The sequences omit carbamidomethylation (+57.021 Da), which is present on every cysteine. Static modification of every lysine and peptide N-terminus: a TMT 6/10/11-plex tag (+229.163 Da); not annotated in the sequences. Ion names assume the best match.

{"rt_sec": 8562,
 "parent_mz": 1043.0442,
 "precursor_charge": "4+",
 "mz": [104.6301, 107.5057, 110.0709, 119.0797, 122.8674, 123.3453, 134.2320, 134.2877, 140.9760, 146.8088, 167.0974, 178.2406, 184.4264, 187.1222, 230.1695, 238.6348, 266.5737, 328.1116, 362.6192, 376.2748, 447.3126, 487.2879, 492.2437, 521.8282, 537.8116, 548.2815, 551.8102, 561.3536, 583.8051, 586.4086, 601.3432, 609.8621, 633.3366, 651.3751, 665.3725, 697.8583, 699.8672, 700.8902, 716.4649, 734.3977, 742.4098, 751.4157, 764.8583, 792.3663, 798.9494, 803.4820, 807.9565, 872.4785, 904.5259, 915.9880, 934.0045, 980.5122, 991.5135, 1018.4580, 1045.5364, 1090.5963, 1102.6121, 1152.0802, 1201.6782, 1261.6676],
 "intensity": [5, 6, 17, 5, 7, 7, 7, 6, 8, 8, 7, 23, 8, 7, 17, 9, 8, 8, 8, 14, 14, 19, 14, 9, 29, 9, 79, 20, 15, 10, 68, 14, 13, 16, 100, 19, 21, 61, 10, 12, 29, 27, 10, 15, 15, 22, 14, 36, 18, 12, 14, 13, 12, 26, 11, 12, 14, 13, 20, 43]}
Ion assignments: {"110.07": "immonium H", "230.17": "whole tag", "376.27": "y1", "447.31": "y2", "487.29": "b4²⁺", "551.81": "b5²⁺", "561.35": "y3", "601.34": "b6²⁺", "665.37": "b7²⁺", "699.87": "y10²⁺", "700.89": "b8²⁺", "716.46": "b2", "742.41": "b9-H2O²⁺", "751.42": "b9²⁺", "798.95": "b10-H2O²⁺", "803.48": "y5", "807.96": "b10²⁺", "872.48": "b11²⁺", "904.53": "y6", "915.99": "b12²⁺", "934.00": "y15²⁺", "980.51": "b13²⁺", "991.51": "y16²⁺", "1090.60": "y7", "1102.61": "b5", "1152.08": "b16²⁺", "1201.68": "b6", "1261.67": "y9"}
Proposed sequence: KEEQEVQATLESEEVDLNAGLHGNWTLENAK
Chance of being right: 99%
PTMs: only the fixed ones
Elemental formula: C172[13C]12H293N44[15N]3O62
Monoisotopic mass: 4168.1533 Da
Precursor mass error: -1.3 ppm
Bonds covered: 21 of 30
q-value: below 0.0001
From protein: RNA helicase (DHX9, A0ABI7WE28)
Precursor neutral mass: 4168.148 Da
Residues the ladder does not order: K1-E2, E3-Q4, E14-V15, L17-L21, G23-N24, L27-E28

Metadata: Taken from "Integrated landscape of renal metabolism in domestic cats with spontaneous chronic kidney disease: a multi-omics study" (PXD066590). Sample organism: Felis catus. The sample: material: kidney cortex. Proteolysis was carried out with trypsin. For these measurements the instrument was Orbitrap Fusion Lumos.